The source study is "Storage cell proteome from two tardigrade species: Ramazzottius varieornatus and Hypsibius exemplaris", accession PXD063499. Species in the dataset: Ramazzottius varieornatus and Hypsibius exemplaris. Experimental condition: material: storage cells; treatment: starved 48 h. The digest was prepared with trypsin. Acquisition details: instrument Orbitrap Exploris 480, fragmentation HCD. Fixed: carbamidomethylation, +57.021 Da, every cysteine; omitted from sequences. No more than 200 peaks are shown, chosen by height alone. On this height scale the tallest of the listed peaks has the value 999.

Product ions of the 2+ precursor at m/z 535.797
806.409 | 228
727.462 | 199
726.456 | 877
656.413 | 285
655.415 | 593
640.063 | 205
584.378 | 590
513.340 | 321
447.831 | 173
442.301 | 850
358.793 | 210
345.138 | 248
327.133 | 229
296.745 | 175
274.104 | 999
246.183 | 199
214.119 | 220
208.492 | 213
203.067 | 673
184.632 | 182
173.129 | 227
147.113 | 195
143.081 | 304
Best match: SDAAAAAAPVVK
Estimated confidence: very high
Modifications: none | Share of listed intensity explained: 81% | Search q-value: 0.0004 | Neutral mass: 1069.579 Da
Peak annotations:
b(3) 274.104
y(8) 726.456
y(4) 442.301
b(2) 203.067
y(7) 655.415
y(6) 584.378
y(5) 513.340
internal AA 143.081
y(7)+i 656.413
b(4) 345.138
b(4)-H2O 327.133
internal AAA 214.119
y(8)+i 727.462
y(2) 246.183
y(1) 147.113